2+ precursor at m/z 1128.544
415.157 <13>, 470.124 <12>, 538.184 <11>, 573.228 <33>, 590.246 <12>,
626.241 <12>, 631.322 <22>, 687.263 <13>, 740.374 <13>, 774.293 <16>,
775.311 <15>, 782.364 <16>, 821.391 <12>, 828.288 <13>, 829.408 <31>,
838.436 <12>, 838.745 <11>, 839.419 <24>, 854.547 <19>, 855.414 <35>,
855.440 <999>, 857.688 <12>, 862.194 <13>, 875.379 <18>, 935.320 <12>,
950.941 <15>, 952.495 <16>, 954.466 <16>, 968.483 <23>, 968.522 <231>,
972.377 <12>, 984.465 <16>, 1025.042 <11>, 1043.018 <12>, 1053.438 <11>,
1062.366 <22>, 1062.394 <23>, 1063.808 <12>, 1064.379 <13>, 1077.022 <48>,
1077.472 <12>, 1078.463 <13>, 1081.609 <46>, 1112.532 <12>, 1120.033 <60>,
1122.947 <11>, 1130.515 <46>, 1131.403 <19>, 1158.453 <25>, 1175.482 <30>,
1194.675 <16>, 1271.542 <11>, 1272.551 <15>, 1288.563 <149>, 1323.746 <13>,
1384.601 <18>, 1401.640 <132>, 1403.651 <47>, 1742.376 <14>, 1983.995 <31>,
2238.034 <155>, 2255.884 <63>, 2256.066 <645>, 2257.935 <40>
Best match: [+57.0215]-NTNDANSC[+57.0215]QIIIPQNQVNR
Est. probability: 60%
Lower-ranked matches: NTND[+57.0215]ANSC[+57.0215]QIIIPQNQVNR, probability 10%
Precursor neutral mass: 2255.073 Da
Interpreted peaks (best match):
415.157 <13> <NDAN internal>, 470.124 <12> <unassigned>, 538.184 <11> <unassigned>, 573.228 <33> <b5>, 590.246 <12> <unassigned>,
626.241 <12> <unassigned>, 631.322 <22> <unassigned>, 687.263 <13> <b6>, 740.374 <13> <unassigned>, 774.293 <16> <b7>,
775.311 <15> <unassigned>, 782.364 <16> <unassigned>, 821.391 <12> <unassigned>, 828.288 <13> <unassigned>, 829.408 <31> <unassigned>,
838.436 <12> <unassigned>, 838.745 <11> <unassigned>, 839.419 <24> <unassigned>, 854.547 <19> <unassigned>, 855.414 <35> <unassigned>,
855.440 <999> <y7>, 857.688 <12> <unassigned>, 862.194 <13> <unassigned>, 875.379 <18> <unassigned>, 935.320 <12> <unassigned>,
950.941 <15> <unassigned>, 952.495 <16> <unassigned>, 954.466 <16> <unassigned>, 968.483 <23> <unassigned>, 968.522 <231> <y8>,
972.377 <12> <unassigned>, 984.465 <16> <unassigned>, 1025.042 <11> <unassigned>, 1043.018 <12> <y18^2>, 1053.438 <11> <unassigned>,
1062.366 <22> <unassigned>, 1062.394 <23> <b9>, 1063.808 <12> <unassigned>, 1064.379 <13> <unassigned>, 1077.022 <48> <unassigned>,
1077.472 <12> <unassigned>, 1078.463 <13> <unassigned>, 1081.609 <46> <y9>, 1112.532 <12> <unassigned>, 1120.033 <60> <precursor-NH3^2>,
1122.947 <11> <unassigned>, 1130.515 <46> <unassigned>, 1131.403 <19> <unassigned>, 1158.453 <25> <b10-NH3>, 1175.482 <30> <b10>,
1194.675 <16> <y10>, 1271.542 <11> <b11-NH3>, 1272.551 <15> <b11-NH3 M+1>, 1288.563 <149> <b11>, 1323.746 <13> <unassigned>,
1384.601 <18> <b12-NH3>, 1401.640 <132> <b12>, 1403.651 <47> <unassigned>, 1742.376 <14> <unassigned>, 1983.995 <31> <y17>,
2238.034 <155> <unassigned>, 2255.884 <63> <unassigned>, 2256.066 <645> <precursor>, 2257.935 <40> <unassigned>

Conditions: Sample origin: Mus musculus. Sample conditions: material: sperm; genotype: wild type; extract: urea lysate, trypsin digest. Proteins were subjected to digestion with trypsin. Note that the instrument was timsTOF Pro.